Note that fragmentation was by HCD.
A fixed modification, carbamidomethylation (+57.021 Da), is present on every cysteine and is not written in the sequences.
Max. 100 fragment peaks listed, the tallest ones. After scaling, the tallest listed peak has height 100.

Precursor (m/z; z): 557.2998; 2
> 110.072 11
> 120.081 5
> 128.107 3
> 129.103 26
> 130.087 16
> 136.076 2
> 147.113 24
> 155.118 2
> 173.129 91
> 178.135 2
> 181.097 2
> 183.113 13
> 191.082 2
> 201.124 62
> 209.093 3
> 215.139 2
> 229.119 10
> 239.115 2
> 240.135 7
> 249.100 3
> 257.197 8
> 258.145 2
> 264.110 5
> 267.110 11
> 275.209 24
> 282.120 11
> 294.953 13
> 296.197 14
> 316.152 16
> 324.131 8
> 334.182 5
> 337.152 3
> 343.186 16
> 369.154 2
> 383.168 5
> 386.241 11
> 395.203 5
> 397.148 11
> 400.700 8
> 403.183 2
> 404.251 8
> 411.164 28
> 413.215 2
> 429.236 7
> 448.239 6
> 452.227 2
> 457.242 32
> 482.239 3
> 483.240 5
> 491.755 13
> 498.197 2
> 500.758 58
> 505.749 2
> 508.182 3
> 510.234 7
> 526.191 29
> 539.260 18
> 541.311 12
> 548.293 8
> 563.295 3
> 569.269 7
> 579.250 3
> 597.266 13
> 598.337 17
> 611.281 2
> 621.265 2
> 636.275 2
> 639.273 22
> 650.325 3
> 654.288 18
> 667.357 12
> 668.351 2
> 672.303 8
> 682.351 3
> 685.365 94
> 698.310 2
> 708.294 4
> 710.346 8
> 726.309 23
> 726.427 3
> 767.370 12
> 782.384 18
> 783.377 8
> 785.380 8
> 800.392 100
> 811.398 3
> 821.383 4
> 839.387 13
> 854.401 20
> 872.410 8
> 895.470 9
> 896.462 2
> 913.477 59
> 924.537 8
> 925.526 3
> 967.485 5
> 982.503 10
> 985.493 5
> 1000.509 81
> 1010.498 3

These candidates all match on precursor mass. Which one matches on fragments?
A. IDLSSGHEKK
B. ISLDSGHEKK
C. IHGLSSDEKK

B, i.e. ISLDSGHEKK. How many b and y ions does each candidate match? 14 for A, 18 for B and 8 for C.

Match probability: 99%
What each peak is: 147.113 y1 +K, 275.209 y2 +K, 404.251 y3 +E, 541.311 y4 +H, 598.337 y5 +G, 685.365 y6 +S, 343.186 y6(2+), 800.392 y7 +D, 400.700 y7(2+), 913.477 y8 +L, 457.242 y8(2+), 1000.509 y9 +S, 500.758 y9(2+), 201.124 b2 +IS, 429.236 b4 +LD, 710.346 b7 +SGH, 839.387 b8 +E, 967.485 b9 +K, 129.103 y1-H2O, 130.087 y1-NH3, 257.197 y2-H2O, 386.241 y3-H2O, 667.357 y6-H2O, 334.182 y6-H2O(2+), 782.384 y7-H2O, 895.470 y8-H2O, 448.239 y8-H2O(2+), 982.503 y9-H2O, 491.755 y9-H2O(2+), 183.113 b2-H2O, 296.197 b3-H2O, 821.383 b8-H2O, 173.129 a2, 682.351 a7, 811.398 a8, 548.293 prec-H2O(2+), 229.119 int(LD), 239.115 int(HE-CO), 240.135 int(EK-H2O), 249.100 int(HE-H2O), 258.145 int(EK), 264.110 int(SGH-H2O), 267.110 int(HE), 282.120 int(SGH), 316.152 int(SLD), 324.131 int(GHE), 395.203 int(HEK), 397.148 int(DSGH), 403.183 int(SLDS), 411.164 int(SGHE), 452.227 int(GHEK), 110.072 immonium H